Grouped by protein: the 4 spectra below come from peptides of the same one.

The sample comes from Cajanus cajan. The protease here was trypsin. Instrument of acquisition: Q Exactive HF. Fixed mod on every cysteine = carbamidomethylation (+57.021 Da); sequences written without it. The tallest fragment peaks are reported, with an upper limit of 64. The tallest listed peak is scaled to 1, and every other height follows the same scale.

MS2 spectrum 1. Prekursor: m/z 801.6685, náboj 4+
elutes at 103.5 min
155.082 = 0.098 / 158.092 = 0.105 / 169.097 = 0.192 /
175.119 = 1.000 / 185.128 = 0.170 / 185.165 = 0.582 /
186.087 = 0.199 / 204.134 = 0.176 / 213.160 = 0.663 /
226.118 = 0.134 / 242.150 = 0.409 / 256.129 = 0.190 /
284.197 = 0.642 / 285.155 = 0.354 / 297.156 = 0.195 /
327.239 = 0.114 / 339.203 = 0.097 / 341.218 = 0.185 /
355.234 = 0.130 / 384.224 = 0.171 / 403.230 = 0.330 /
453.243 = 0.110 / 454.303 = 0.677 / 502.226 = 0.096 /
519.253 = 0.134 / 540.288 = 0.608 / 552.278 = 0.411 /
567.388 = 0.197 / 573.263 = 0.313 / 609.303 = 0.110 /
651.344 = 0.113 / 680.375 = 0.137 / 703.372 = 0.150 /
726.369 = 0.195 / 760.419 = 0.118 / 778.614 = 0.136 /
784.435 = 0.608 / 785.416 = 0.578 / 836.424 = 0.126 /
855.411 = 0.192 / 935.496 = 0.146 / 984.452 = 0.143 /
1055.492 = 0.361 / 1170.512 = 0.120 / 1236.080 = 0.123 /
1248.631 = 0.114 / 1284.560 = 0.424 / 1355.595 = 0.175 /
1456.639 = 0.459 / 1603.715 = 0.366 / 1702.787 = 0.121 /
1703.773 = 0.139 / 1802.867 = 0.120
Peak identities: y2 (204.134), y4 (403.230), y5 (540.288), y6 (726.369), y7 (855.411), y8 (984.452), y9 (1055.492), y10 (1170.512), y11 (1284.560), y12 (1355.595), y13 (1456.639), y14 (1603.715), y15 (1702.787), b2 (213.160), b3 (284.197), b5 (454.303), b6 (567.388), a2 (185.165), int. PG (155.082), int. GQ-CO (158.092), int. PA (169.097), int. IA (185.128), int. GQ (186.087), int. PGA (226.118), int. AIG (242.150), int. PAS (256.129), int. VGQ (285.155), int. PGAA (297.156), int. GLPA (339.203), int. IAIG (355.234), int. VGQV (384.224), int. PGAAVG (453.243)
Likeliest peptide: VIAIGLPASPGAAVGQVVFTANDAEEWHAQGK 99%

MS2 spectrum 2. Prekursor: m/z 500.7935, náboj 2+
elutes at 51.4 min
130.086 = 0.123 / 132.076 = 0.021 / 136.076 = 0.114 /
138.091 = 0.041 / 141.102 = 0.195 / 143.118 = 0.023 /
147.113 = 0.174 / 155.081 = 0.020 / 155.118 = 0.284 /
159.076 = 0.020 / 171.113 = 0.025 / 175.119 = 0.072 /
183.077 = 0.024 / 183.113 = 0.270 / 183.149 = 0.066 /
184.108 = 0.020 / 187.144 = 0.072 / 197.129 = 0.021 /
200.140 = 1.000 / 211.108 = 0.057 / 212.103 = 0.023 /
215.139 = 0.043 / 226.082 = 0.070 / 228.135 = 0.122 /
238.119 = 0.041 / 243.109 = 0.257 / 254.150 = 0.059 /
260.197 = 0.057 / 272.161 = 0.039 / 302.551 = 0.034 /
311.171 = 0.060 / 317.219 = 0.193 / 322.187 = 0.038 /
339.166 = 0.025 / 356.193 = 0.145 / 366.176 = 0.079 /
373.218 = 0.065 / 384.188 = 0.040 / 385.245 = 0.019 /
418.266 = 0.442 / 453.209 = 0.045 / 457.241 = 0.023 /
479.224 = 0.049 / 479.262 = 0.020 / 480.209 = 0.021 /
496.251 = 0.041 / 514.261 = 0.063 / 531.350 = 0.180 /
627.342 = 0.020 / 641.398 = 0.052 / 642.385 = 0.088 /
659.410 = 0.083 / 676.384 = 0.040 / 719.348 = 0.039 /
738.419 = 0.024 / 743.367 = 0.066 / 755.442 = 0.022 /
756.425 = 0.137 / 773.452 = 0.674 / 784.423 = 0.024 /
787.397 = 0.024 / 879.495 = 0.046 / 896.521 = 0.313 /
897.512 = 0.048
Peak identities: y1 (147.113), y2 (260.197), y3 (317.219), y4 (418.266), y5 (531.350), y6 (659.410), y7 (773.452), b2 (228.135), y1-NH3 (130.086), y6-H2O (641.398), y6-NH3 (642.385), y7-H2O (755.442), y7-NH3 (756.425), b2-NH3 (211.108), b4-NH3 (453.209), a2 (200.140), int. GL-CO (143.118), int. TG (159.076), int. GL (171.113), int. IT-CO (187.144), int. IT-H2O (197.129), int. IT (215.139), int. NQ (243.109), int. ITG-H2O (254.150), int. ITG (272.161), int. INQ (356.193), int. ITGL (385.245), int. NQIT (457.241)
Likeliest peptide: NINQITGLK 99%

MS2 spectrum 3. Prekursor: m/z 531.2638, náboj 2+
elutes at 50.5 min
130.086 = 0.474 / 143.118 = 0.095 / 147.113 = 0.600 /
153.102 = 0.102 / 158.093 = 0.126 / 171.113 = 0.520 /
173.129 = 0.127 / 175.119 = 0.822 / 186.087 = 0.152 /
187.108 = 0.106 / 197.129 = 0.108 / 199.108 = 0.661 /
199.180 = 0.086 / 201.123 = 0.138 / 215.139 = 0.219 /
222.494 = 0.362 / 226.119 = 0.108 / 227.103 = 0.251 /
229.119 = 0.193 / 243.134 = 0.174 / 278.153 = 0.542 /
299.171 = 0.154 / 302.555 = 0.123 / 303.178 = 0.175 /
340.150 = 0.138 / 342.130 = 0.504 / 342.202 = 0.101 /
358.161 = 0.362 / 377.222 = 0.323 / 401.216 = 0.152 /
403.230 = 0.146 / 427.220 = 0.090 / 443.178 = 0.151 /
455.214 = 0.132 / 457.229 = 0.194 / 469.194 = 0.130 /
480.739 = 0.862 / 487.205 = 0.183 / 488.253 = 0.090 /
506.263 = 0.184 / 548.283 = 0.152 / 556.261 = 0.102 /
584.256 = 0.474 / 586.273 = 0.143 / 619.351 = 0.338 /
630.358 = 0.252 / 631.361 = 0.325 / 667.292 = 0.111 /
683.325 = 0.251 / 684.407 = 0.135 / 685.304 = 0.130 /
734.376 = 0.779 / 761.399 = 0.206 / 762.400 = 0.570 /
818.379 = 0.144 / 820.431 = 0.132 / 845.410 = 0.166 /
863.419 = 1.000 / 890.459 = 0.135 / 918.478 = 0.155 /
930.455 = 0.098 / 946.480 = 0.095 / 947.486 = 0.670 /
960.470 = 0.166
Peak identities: y1 (147.113), y2 (278.153), y3 (377.222), y4 (506.263), y5 (619.351), y6 (734.376), y7 (863.419), y8 (960.470), y8 2+ (480.739), b2 (199.108), b4 (443.178), b5 (556.261), b6 (685.304), y1-NH3 (130.086), y4-H2O (488.253), y7-H2O (845.410), b6-H2O (667.292), a2 (171.113), int. DL-CO (201.123), int. LE-CO (215.139), int. PE (227.103), int. DL (229.119), int. LE (243.134), int. EDL-H2O (340.150), int. PED (342.130), int. LEV (342.202), int. EDL (358.161), int. PEDL (455.214), int. DLEV (457.229), int. EDLE (487.205), int. PEDLE (584.256), int. PEDLEV (683.325)
Likeliest peptide: TPEDLEVMK 99%
Further peaks fit a co-eluting peptide: IGQMVQIDR, charge 2, m/z 530.28; its peaks: y1 (175.119), b3 (299.171), y3 (403.230), y5 (630.358), y6 (761.399), y8 (946.480)

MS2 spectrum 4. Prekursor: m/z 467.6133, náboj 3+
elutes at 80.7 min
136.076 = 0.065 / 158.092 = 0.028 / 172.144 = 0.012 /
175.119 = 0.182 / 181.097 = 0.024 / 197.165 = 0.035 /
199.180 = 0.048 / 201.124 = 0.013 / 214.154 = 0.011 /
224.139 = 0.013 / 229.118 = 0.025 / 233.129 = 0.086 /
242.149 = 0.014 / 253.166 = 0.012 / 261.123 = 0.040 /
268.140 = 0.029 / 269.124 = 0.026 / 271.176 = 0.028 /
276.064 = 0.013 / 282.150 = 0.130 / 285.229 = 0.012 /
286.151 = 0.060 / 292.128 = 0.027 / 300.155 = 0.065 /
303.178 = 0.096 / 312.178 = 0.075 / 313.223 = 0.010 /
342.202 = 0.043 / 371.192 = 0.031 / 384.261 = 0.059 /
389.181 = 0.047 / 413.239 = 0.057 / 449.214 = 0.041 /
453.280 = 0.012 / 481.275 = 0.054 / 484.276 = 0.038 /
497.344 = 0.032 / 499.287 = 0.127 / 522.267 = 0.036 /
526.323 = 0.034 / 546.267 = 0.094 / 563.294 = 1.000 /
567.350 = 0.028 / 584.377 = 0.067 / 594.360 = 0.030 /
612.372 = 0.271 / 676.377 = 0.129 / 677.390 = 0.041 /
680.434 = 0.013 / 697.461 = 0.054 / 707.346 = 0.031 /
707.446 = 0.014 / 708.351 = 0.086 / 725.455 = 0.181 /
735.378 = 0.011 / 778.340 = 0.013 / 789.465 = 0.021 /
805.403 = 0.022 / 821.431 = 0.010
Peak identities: y1 (175.119), y2 (303.178), y4 (563.294), y4 2+ (282.150), y5 (676.377), y6 (789.465), b3 (271.176), b4 (384.261), b5 (499.287), b6 (612.372), b7 (725.455), y1-NH3 (158.092), y2-NH3 (286.151), y3-NH3 (449.214), y4-NH3 (546.267), b3-H2O (253.166), b5-H2O (481.275), b6-H2O (594.360), b7-H2O (707.446), a2 (172.144), a6 (584.377), a7 (697.461), int. LD-CO (201.124), int. LD (229.118), int. PY-CO (233.129), int. PY (261.123), int. YQ (292.128), int. ALD (300.155), int. LDL (342.202), int. AALD (371.192), int. PYQ (389.181), int. ALDL (413.239), immonium Y (136.076)
Likeliest peptide: KAALDLLLPYQR 99%

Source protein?
Pyruvate, phosphate dikinase (KK1_004445, A0A151STM8).

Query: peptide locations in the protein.
NINQITGLK (299-307), TPEDLEVMK (361-369), VIAIGLPASPGAAVGQVVFTANDAEEWHAQGK (465-496), KAALDLLLPYQR (663-674).

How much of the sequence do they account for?
Sequence coverage is 7% (62 of 939 residues).